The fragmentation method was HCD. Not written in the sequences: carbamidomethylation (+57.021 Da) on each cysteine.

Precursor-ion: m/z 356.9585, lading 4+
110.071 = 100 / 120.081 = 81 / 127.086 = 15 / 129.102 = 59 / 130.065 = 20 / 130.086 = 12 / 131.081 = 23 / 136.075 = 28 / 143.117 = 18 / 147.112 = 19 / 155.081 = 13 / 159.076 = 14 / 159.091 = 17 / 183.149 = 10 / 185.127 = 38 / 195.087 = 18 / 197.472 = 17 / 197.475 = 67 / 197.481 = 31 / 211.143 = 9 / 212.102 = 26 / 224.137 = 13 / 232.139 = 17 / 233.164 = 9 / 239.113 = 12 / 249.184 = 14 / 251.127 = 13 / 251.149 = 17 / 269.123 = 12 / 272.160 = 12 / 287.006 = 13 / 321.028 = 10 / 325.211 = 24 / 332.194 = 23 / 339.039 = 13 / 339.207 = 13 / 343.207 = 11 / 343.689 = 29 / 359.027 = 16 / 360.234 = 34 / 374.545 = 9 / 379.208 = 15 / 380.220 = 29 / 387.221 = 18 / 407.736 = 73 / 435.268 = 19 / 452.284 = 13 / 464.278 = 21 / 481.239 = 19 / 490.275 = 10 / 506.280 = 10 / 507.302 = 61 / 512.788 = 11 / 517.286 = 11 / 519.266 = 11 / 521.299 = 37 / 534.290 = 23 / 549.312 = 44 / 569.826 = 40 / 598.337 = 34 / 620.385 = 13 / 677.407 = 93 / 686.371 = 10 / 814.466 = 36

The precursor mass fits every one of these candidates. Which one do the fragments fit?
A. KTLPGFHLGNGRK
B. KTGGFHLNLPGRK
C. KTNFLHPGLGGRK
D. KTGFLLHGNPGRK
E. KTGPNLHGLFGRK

Answer: E

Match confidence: 99%
Peak identities:
110.071	imm. H
120.081	imm. F
127.086	internal-GP-CO
129.102	y1-H2O+
130.086	y1-NH3+
131.081	internal-TG-CO
147.112	y1+
155.081	internal-GP
159.076	internal-TG
195.087	internal-HG
212.102	internal-PN
251.149	internal-LH
269.123	internal-GPN
272.160	y7+++
339.207	y6++
343.207	y3-NH3+
360.234	y3+
380.220	y10+++
407.736	y7++
464.278	y8++
481.239	b5-NH3+
490.275	y4-NH3+
507.302	y4+
512.788	y9-NH3++
519.266	internal-PNLHG
521.299	y9++
569.826	y10++
598.337	y11++
620.385	y5+
677.407	y6+
814.466	y7+